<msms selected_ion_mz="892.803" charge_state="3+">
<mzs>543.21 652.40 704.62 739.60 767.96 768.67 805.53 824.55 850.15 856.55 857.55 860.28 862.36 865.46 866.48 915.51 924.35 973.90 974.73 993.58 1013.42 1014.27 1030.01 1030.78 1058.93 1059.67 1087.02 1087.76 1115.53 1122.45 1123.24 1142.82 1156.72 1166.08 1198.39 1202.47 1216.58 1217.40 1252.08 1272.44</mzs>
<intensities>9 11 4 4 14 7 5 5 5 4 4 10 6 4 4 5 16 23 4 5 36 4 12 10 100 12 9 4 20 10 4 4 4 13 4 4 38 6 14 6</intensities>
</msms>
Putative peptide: [Carbamidomethyl]-STTTIGLVQALGAHLYQNVFAC[Carbamidomethyl]VR - low
Peak labels: 652.40: y5 | 865.46: y7 +NV | 993.58: y8 +Q | 739.60: y12 2+ | 767.96: y13 2+ +G | 824.55: y14 2+ +L | 860.28: y15 2+ +A | 924.35: y16 2+ +Q | 973.90: y17 2+ +V | 1030.01: y18 2+ +L | 1058.93: y19 2+ +G | 1115.53: y20 2+ +I | 1166.08: y21 2+ +T | 1216.58: y22 2+ +T | 1142.82: b11 | 704.62: b14 2+ +GAH | 1013.42: b19 2+ | 1087.02: b20 2+ +F | 1122.45: b21 2+ +A | 1202.47: b22 2+ +C[Carbamidomethyl] | 1252.08: b23 2+ +V | 543.21: b5-H2O

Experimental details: Organism: Homo sapiens. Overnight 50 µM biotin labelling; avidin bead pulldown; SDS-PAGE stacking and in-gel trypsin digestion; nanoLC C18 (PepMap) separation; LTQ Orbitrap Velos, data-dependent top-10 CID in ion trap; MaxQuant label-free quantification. The sample: strain: MDA-MB-231; material: cells; extract: avidin pulldown of biotinylated proteins. Digestion of the proteins employed trypsin. Spectra from LTQ Orbitrap Velos. Fragment tolerance: 0.5 m/z.